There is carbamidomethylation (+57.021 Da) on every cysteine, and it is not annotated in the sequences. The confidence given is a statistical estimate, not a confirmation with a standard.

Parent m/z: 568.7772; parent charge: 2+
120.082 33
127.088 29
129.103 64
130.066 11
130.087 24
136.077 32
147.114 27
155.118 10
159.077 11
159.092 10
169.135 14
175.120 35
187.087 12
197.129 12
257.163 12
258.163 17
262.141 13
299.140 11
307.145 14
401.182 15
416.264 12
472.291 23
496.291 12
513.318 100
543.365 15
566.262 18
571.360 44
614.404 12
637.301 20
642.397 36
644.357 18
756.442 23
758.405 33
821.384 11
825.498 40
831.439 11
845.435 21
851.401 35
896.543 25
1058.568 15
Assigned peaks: 129.10 y1-H2O, 851.40 y8, 147.11 y1, 130.09 y1-NH3, 637.30 y6, 566.26 y5, 258.16 a2, 401.18 b3, 307.15 y2, 159.09 imm(W)
Hits:
- VWDVATGTCK | 99%
PTMs: only the fixed ones | Formula: C49H77N13O16S | Precursor mass error: +5.8 ppm | Bond coverage: 6 of 9 | Measured neutral mass: 1135.540 Da

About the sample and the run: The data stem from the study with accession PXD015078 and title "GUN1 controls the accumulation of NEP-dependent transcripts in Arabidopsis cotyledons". Sample source (organism): Arabidopsis thaliana. Conditions of this sample: strain: Col-0; genotype: wild type; material: seedlings (cotyledons); treatment: lincomycin; time: 6 days after sowing; extract: soluble protein fraction. The peptides result from digestion with trypsin. Run on Q Exactive.